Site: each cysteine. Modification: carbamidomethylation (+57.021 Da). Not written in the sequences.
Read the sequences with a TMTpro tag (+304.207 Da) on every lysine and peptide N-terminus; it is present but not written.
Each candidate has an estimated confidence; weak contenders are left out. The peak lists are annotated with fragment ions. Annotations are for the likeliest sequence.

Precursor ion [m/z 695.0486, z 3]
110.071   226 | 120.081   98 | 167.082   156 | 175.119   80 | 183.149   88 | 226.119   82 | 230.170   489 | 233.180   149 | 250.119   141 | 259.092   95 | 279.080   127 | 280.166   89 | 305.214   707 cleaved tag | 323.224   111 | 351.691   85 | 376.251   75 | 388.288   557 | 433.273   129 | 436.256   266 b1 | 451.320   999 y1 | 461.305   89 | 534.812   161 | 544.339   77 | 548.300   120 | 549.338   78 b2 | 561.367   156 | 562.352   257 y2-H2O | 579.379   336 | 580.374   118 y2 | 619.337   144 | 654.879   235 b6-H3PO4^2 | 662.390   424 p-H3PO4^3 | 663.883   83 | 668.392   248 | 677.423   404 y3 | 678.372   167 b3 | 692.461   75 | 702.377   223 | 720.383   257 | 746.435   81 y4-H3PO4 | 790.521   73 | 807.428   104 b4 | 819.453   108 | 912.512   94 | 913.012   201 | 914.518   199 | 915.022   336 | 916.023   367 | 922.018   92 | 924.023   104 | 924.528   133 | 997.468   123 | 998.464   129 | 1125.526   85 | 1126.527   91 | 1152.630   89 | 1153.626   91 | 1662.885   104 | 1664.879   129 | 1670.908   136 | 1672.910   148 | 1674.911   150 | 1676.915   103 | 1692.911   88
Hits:
#1 MLEEKS[+79.9663]PEK | 0.99
Modifications: phosphorylation on S6; Theoretical neutral mass: 2082.1254 Da; Share of listed intensity explained: 33%; Cleavages seen: 7 of 8; Measured neutral mass: 2082.124 Da

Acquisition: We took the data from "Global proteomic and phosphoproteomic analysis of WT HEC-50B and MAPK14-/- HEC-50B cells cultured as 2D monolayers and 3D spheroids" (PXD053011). Sample organism: Homo sapiens. Recorded for this sample: strain: HEC-50B; material: cells; time: 12 days culture; extract: phosphopeptides (Fe-NTA enrichment); mixed conditions: wild type and MAPK14 knockout, 2D monolayer and 3D spheroid; fraction: 2. Proteolysis: trypsin. Fragment spectra were generated by HCD and measured on Orbitrap Exploris 480.